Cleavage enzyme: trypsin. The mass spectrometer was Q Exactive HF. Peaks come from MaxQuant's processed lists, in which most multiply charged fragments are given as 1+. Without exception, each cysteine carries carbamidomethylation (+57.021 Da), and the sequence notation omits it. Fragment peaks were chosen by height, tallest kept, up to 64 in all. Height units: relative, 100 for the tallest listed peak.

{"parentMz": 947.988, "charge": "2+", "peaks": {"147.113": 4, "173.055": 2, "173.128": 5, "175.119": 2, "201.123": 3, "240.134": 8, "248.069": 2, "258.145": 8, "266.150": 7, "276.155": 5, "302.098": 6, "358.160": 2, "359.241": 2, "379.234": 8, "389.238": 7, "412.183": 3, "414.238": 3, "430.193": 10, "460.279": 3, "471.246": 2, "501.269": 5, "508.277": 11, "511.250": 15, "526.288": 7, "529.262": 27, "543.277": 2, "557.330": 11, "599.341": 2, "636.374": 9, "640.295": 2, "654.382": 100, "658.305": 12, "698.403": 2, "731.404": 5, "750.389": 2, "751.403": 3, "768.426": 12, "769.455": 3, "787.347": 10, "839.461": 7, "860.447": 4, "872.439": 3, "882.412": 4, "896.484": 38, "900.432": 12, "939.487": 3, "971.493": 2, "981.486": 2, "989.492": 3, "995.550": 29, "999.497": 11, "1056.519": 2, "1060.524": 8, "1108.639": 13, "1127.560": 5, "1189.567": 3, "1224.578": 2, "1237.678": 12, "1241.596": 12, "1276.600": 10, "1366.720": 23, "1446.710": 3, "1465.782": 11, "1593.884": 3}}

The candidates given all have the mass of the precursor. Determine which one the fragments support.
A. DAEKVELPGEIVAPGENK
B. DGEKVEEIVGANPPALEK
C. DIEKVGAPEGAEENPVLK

It is B, DGEKVEEIVGANPPALEK.

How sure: 0.99
Marked peaks:
- y6, 654.382
- y9, 896.484
- y10, 995.550
- b5, 529.262
- y13, 1366.720
- b5-H2O, 511.250
- y11, 1108.639
- y12, 1237.678
- b8, 900.432
- b12, 1241.596
- y7, 768.426
- b6, 658.305
- y14, 1465.782
- y5, 557.330
- int PPALE, 508.277
- b9, 999.497
- b7, 787.347
- b4, 430.193
- y6-H2O, 636.374
- y2-H2O, 258.145
- int PPAL, 379.234
- int PPA, 266.150
- y8, 839.461
- y3, 389.238
- b3, 302.098
- b11, 1127.560
- y2, 276.155
- a5, 501.269
- b8-H2O, 882.412
- y1, 147.113
- y7-NH3, 751.403
- a8, 872.439
- b4-H2O, 412.183
- y15, 1593.884
- int GEKV, 414.238
- y4, 460.279
- b12-NH3, 1224.578
- b10, 1056.519
- b2, 173.055
- int VEEI, 471.246
- int VEE, 358.160
- b6-H2O, 640.295
- b9-H2O, 981.486